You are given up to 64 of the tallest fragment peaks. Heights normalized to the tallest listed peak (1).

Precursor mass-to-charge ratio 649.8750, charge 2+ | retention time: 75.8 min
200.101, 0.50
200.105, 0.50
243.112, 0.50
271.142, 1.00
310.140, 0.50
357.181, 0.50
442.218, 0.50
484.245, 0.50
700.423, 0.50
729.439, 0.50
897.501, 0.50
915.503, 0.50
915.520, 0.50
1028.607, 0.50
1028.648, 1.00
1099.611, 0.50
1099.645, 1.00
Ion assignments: 915.520 is y8; 1028.607 is y9; 1099.645 is y10; 200.101 is b2; 271.142 is b3; 897.501 is y8-H2O; 200.105 is internal QA; 357.181 is internal NLE
Call: AQAIEGLLNLEK
Reliability: fairly high, 90%
PTMs: none
Molecular formula: C57H99N15O19
Theoretical neutral mass: 1297.7242 Da
Mass error: +8.7 ppm
Share of listed intensity explained: 50%
Cleavages seen: 3 of 11
From protein: PCI domain-containing protein (CHLRE_14g632775v5, A0A2K3CYU3)
Precursor neutral mass: 1297.735 Da
Order not fixed by the main ion series: A1-Q2, E5-K12

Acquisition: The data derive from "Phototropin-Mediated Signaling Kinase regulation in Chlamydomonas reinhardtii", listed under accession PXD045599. The sample originates from Chlamydomonas reinhardtii. Proteins were proteolysed with trypsin. Data were collected on TripleTOF 5600.